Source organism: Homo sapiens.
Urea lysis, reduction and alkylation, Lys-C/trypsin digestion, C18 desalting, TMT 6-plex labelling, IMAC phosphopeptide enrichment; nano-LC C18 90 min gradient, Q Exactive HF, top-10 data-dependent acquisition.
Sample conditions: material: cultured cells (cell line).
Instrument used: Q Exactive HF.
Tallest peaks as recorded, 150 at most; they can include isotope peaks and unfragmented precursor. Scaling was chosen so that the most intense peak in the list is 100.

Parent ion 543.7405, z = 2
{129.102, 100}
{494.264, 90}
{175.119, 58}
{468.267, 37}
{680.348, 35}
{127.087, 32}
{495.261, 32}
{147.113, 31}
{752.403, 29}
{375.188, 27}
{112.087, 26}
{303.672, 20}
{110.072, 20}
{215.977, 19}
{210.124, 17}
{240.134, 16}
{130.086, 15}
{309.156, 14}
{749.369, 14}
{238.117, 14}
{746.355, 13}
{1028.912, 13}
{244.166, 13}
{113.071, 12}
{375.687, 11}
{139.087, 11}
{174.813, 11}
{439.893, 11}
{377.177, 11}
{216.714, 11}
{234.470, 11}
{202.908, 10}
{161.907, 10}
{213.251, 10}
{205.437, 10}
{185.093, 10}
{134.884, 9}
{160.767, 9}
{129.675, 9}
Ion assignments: no assignments
Putative peptide: no reliable match